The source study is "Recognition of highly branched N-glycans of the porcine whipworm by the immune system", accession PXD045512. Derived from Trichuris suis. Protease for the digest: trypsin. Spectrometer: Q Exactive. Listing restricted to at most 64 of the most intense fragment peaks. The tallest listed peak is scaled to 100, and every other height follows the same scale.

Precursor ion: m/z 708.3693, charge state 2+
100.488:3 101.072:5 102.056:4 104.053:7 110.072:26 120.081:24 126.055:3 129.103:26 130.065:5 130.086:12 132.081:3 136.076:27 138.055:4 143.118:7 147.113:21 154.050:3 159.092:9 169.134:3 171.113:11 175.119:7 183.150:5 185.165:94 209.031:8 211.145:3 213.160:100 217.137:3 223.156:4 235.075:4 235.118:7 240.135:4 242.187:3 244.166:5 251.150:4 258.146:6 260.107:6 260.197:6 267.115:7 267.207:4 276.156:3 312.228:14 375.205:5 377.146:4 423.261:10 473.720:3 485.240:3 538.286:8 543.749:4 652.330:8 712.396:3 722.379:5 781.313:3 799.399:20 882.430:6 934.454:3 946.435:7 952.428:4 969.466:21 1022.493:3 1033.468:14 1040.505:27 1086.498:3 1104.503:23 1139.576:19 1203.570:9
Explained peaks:
147.113  y1
260.197  y2
423.261  y3
538.286  y4
652.330  y5
799.399  y6
946.435  y7
473.720  y7^2
1033.468  y8
1104.503  y9
1203.570  y10
213.160  b2
312.228  b3
129.103  y1-H2O
130.086  y1-NH3
242.187  y2-H2O
882.430  y7-CH4SO
969.466  y8-CH4SO
1040.505  y9-CH4SO
1086.498  y9-H2O
543.749  y9-H2O^2
1139.576  y10-CH4SO
185.165  a2
143.118  VA-CO internal
171.113  VA internal
235.075  SM[Oxidation] internal
240.135  VAS-H2O internal
258.146  VAS internal
377.146  FND internal
104.053  immonium M
120.081  immonium F
136.076  immonium Y
Shortlist:
- VLVASM[Oxidation]FNDYLK: confident, 99%
PTMs: oxidation on M6
Calculated monoisotopic mass: 1414.7166 Da
Precursor mass error: +5.2 ppm
Backbone bonds with an ion: 10 of 11
From protein: Protein disulfide-isomerase (M513_06612, A0A085N2H7)
Order not fixed by the main ion series: V1-L2